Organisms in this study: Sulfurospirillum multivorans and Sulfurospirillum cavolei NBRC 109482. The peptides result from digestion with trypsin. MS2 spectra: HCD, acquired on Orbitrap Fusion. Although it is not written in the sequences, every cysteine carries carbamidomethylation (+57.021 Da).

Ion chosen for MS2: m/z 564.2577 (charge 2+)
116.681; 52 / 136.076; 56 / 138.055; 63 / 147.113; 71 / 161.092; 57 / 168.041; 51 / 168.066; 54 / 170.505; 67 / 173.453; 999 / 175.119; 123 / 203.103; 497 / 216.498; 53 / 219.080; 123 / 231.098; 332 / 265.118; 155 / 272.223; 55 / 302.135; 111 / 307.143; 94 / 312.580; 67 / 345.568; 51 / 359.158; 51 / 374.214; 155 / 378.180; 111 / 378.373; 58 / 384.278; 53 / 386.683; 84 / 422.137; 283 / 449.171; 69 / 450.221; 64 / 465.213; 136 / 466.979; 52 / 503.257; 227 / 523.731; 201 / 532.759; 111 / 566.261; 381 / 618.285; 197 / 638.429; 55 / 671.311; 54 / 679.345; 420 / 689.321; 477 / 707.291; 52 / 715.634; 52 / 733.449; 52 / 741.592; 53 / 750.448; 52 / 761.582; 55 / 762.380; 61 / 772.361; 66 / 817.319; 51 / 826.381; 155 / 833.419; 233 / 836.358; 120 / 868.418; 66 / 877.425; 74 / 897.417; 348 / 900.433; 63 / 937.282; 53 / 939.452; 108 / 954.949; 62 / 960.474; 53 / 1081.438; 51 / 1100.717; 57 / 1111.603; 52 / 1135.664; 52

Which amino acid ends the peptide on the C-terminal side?
K = lysine.

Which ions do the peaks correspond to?
147.113  y1
307.143  y2
378.180  y3
465.213  y4
566.261  y5
679.345  y6
826.381  y7
897.417  y8
231.098  b2
302.135  b3
449.171  b4
762.380  y7-CH4SO
833.419  y8-CH4SO
203.103  a2

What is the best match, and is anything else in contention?
TEAM[+15.9949]ITSACK, 99%

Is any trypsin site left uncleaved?
The peptide contains none.